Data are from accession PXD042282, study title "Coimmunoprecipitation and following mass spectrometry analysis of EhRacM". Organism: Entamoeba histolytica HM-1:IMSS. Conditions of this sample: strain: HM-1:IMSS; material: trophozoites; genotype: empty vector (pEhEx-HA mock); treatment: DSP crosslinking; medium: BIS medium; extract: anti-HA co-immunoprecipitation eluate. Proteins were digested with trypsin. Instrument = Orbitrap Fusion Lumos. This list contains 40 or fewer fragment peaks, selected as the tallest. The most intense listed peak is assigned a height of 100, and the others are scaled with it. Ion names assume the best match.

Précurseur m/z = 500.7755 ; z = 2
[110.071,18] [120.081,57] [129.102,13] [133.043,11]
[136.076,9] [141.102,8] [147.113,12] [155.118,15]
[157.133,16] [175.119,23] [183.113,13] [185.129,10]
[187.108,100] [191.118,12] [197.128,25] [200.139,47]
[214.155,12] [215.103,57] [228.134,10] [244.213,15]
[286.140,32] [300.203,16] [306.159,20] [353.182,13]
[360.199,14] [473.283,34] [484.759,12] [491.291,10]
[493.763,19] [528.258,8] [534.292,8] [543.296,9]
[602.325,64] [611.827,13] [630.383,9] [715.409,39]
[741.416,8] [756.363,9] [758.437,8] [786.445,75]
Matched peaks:
  187.108 a2
  786.445 y7
  602.325 y5
  215.103 b2
  715.409 y6
  473.283 y4
  286.140 b3
  175.119 y1
  157.133 internal AL-CO
  360.199 y3
  185.129 internal AL
Sequences that fit: {"DVALEIANR": "secure, 99%"}
Calculated mass: 999.5349 Da
Precursor error: +1.5 ppm
Cleavages seen: 6 of 8
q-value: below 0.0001
Measured neutral mass: 999.536 Da